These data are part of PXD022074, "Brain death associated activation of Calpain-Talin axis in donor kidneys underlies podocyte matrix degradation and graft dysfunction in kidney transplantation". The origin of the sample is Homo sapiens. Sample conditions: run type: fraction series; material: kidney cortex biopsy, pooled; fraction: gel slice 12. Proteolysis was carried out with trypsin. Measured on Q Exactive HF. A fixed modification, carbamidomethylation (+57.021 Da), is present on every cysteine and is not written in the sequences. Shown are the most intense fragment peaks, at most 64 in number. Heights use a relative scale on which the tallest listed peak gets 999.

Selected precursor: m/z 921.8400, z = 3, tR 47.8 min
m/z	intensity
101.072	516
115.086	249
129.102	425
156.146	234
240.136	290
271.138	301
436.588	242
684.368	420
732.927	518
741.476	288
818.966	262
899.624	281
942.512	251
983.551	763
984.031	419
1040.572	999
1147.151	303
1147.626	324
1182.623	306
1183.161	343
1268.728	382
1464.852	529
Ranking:
#1 AAQKADVLTTGAGN[Deamidated]PVGDKLNVITVGPR (confidence 0.90)
Modified residues: deamidation on N14
Monoisotopic mass: 2762.4927 Da
Mass error: +2.0 ppm
Share of listed intensity explained: 64%
Protein match: Catalase (CAT, P04040)
Location: 20-47
Species: Homo sapiens
Residues whose order the peaks leave open: A1-Q3, D6-V7, T9-A12, G13-N14, P15-V16, G17-N21, V22-R28
Ions assigned:
- y(7)+, 741.476
- y(12)+, 1268.728
- y(14)+, 1464.852
- y(14)++, 732.927
- y(16)++, 818.966
- y(20)++, 984.031
- y(21)++, 1040.572
- y(23)++, 1147.626
- y(24)++, 1183.161
- b(3)+, 271.138
- b(7)+, 684.368
- a(2)+, 115.086
- immonium Q, 101.072